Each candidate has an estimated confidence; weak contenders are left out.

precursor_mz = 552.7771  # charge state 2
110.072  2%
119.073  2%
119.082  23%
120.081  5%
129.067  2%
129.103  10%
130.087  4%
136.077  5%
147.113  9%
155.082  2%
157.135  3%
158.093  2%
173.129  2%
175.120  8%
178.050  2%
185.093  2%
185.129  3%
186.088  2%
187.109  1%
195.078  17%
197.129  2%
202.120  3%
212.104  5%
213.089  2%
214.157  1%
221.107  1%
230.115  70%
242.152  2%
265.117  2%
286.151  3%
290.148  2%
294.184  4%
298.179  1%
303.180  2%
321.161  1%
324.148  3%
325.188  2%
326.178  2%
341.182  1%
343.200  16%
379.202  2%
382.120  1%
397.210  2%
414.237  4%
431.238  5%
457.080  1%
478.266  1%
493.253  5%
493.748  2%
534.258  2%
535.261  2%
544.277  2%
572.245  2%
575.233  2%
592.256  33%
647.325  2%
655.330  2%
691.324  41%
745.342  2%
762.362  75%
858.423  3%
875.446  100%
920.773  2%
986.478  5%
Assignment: TQLAVC[Carboxymethyl]QQR
Reliability: 99%
PTMs: carboxymethylation on C6 | Molecular formula: C44H77N15O16S | Calculated monoisotopic mass: 1103.5393 Da | Matched intensity: 75% | Protein: Peptidyl-prolyl cis-trans isomerase FKBP4 (Fkbp4, P30416)
Labelled peaks: 157.135 int(LA-CO); 158.093 y1-NH3; 175.120 y1; 185.129 int(LA); 202.120 a2; 212.104 b2-H2O; 213.089 b2-NH3; 214.157 int(QL-CO); 230.115 b2; 242.152 int(QL); 286.151 y2-NH3; 303.180 y2; 325.188 b3-H2O; 343.200 b3; 397.210 b4-NH3; 414.237 b4; 431.238 y3; 493.748 y8-NH3^2; 575.233 y4-NH3; 592.256 y4; 691.324 y5; 762.362 y6; 858.423 y7-NH3; 875.446 y7; 986.478 y8-NH3

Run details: This sample is of Mus musculus origin. Sample details: material: CD4+ T cells. Proteins were subjected to digestion with trypsin. Tandem mass spectra were obtained on Orbitrap Fusion.